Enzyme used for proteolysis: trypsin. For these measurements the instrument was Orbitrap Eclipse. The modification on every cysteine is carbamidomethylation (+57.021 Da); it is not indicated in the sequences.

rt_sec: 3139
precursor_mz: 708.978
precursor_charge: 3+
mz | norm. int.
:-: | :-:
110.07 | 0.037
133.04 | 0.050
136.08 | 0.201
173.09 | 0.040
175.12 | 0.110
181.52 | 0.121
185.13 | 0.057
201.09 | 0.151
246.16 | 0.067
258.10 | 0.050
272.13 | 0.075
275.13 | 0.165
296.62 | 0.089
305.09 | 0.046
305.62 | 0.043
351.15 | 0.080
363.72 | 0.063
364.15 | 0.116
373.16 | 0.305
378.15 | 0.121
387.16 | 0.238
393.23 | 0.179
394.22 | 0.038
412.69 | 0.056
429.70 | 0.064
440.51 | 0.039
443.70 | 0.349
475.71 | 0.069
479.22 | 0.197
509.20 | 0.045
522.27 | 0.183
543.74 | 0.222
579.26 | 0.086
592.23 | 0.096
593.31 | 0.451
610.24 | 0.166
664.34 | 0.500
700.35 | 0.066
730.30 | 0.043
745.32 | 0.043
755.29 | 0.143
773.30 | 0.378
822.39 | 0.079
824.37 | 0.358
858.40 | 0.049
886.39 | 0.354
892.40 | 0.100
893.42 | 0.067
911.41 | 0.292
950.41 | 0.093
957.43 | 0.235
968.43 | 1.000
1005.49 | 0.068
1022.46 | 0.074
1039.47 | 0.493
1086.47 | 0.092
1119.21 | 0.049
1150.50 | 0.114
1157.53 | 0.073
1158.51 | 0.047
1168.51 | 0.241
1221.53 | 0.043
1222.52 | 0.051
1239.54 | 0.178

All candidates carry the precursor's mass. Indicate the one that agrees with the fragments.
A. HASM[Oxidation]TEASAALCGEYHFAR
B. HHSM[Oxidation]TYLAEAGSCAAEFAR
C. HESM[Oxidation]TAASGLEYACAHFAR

The answer is B. Ion types: b and y; matched: 6 for A, 25 for B and 4 for C.

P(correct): 99%
Fragment ions: 110.07 (imm. H), 133.04 (imm. C(cam)), 136.08 (imm. Y), 173.09 (int. AE-CO), 175.12 (y1), 185.13 (int. LA), 201.09 (int. AE), 246.16 (y2), 272.13 (int. AEA), 275.13 (b2), 296.62 (b5-H2O²⁺), 305.09 (int. GSC), 305.62 (b5²⁺), 378.15 (b6-H2O²⁺), 387.16 (b6²⁺), 393.23 (y3), 412.69 (y7²⁺), 443.70 (b7²⁺), 475.71 (y9-H2O²⁺), 479.22 (b8²⁺), 522.27 (y4), 543.74 (b9²⁺), 579.26 (b10²⁺), 592.23 (b5-H2O), 593.31 (y5), 610.24 (b5), 664.34 (y6), 745.32 (a6), 755.29 (b6-H2O), 773.30 (b6), 822.39 (b7-CH4SO), 824.37 (y7), 858.40 (a7), 886.39 (b7), 911.41 (y8), 950.41 (y9-H2O), 957.43 (b8), 968.43 (y9), 1039.47 (y10), 1086.47 (b9), 1150.50 (y11-H2O), 1168.51 (y11), 1221.53 (y12-H2O), 1222.52 (y12-NH3), 1239.54 (y12)